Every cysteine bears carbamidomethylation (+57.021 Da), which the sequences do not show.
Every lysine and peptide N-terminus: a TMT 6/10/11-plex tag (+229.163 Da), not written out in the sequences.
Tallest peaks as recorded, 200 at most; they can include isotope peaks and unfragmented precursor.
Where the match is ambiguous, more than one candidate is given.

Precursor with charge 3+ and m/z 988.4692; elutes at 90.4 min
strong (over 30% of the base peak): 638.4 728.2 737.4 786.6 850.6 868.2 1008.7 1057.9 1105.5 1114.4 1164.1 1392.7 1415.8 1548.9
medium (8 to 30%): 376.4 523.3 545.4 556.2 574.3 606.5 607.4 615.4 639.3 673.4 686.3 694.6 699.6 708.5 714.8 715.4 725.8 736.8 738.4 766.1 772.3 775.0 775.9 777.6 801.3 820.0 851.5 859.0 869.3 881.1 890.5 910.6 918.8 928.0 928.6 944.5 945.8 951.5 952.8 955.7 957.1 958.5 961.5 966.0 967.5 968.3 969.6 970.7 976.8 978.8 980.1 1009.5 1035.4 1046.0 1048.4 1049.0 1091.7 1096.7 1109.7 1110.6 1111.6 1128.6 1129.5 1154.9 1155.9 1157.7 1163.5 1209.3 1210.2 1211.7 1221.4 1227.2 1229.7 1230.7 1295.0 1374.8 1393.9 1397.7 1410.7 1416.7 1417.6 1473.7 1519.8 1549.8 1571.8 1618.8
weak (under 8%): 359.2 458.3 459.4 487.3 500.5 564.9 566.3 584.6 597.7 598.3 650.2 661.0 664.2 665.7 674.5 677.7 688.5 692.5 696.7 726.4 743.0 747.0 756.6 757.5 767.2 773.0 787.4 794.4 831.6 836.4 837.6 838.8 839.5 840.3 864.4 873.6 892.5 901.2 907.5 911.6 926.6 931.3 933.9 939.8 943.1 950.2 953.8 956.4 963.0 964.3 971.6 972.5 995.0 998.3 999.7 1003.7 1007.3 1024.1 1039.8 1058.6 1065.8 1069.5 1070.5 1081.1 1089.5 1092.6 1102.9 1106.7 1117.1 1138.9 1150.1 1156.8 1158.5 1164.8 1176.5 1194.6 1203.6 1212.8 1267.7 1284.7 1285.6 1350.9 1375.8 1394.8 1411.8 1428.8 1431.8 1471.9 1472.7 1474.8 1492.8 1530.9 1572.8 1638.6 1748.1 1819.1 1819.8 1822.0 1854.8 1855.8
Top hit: HTQENCETWGVN(-nh3)GETGTLVDM(ox)K (prob. 0.70); none of these (prob. 0.30)
Marked peaks: y1 376.4, y2 523.3, b8²⁺ 615.4, y3 638.4, y3 13C 639.3, b9²⁺ 708.5, y4 737.4, y4 13C 738.4, y13²⁺ 775.0, b11-H2O²⁺ 777.6, b11²⁺ 786.6, b5 839.5, y5 850.6, y5 13C 851.5, y14²⁺ 868.2, b14²⁺ 928.0, y6 951.5, b15-H2O²⁺ 969.6, b15²⁺ 978.8, b6 999.7, y7 1008.7, y7 13C 1009.5, b17²⁺ 1057.9, y8-H2O 1091.7, y8 1109.7, b18²⁺ 1114.4, b7 1128.6, b7 13C 1129.5, b20²⁺ 1221.4, b8 1229.7, b8 13C 1230.7, y11 1392.7, y11 13C 1393.9, b9-H2O 1397.7, b9 1415.8, b9 13C 1416.7, b10 1472.7, y13 1548.9, y13 13C 1549.8, b11 1571.8, b11 13C 1572.8, b14 1854.8, b14 13C 1855.8

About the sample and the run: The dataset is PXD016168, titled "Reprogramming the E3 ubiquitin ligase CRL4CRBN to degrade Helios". Organism(s): Homo sapiens. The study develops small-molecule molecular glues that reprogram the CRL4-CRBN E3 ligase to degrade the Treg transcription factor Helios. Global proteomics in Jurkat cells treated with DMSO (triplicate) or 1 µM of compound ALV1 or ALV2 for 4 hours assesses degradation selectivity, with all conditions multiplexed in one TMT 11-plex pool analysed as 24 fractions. Protein digestion was performed with trypsin. The mass spectrometer used was Orbitrap Fusion Lumos, with CID as the fragmentation method. Expect fragment mass errors of up to 0.5 m/z.